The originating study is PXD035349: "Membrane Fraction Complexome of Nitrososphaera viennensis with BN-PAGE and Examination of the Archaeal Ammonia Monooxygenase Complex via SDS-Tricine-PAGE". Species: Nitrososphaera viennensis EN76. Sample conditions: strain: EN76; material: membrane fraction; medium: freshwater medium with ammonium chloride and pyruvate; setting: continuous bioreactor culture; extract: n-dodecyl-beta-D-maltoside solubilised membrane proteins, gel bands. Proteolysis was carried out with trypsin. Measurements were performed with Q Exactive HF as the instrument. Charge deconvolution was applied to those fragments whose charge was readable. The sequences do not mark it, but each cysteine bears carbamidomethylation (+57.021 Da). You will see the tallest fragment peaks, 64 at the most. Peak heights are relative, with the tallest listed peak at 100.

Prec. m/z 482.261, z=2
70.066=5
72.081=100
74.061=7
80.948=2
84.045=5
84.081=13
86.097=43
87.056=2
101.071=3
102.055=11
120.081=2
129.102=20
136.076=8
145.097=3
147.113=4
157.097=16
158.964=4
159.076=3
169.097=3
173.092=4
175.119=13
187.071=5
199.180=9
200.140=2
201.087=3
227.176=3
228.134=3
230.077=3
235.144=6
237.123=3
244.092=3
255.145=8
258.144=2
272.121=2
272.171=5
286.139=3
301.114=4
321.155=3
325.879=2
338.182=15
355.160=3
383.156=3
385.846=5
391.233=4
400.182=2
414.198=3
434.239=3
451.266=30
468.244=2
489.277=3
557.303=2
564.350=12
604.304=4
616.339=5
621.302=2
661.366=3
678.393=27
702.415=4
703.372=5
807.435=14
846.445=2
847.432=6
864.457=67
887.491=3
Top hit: VGENILYR, fairly confident
Mods: none | Elemental formula: C43H70N12O13 | Theoretical neutral mass: 962.5185 Da | Backbone bonds with an ion: 7 of 7 | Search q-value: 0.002 | Species: Nitrososphaera viennensis | Order not fixed by the main ion series: none
Explained peaks:
72.081 → Imm-V
84.045 → Imm-E-18
86.097 → Imm-L/I
87.056 → Imm-N
102.055 → Imm-E
129.102 → a2
136.076 → Imm-Y
157.097 → b2
159.076 → internal GE-28
175.119 → y1
187.071 → internal GE
199.180 → internal IL-28
200.140 → internal NI-28
227.176 → internal IL
228.134 → internal NI
244.092 → internal EN
258.144 → a3
286.139 → b3
301.114 → internal GEN
321.155 → y2-17
338.182 → y2
383.156 → b4-17
400.182 → b4
414.198 → internal GENI
434.239 → y3-17
451.266 → y3
564.350 → y4
661.366 → y5-17
678.393 → y5
807.435 → y6
846.445 → y7-18
847.432 → y7-17
864.457 → y7